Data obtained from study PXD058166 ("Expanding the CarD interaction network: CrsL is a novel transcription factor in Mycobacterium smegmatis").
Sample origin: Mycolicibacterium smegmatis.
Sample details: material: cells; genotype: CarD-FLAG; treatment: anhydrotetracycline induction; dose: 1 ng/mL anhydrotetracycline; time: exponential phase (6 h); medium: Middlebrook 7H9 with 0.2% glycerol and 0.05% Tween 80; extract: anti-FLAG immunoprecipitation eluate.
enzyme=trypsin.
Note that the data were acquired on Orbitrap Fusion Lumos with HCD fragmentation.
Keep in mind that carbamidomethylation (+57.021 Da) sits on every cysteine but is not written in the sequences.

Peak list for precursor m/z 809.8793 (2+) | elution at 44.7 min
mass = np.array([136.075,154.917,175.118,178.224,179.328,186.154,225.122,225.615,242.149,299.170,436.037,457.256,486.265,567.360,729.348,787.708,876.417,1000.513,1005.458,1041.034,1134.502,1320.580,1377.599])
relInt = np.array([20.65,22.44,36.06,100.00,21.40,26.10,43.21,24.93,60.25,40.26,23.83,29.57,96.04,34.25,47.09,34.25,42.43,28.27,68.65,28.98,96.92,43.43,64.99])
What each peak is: y1 +R (175.118), y4 +PVD (486.265), y6 +NE (729.348), y7 +F (876.417), y8 +E (1005.458), y9 +E (1134.502), y10 +W (1320.580), y11 +G (1377.599), b2 +LQ (242.149), b3 +G (299.170), b2-NH3 (225.122)
Interpretation: LQGWEEFNEPVDR [99%]
Modifications: none
Theoretical neutral mass: 1617.7423 Da
Mass error: +1.1 ppm
From protein: Methoxy mycolic acid synthase 1 (MSMEG_0913, A0QQX8)
Position in protein: 123-135
Organism: Mycolicibacterium smegmatis
Residues the ladder does not order: L1-Q2, N8-E9, P10-D12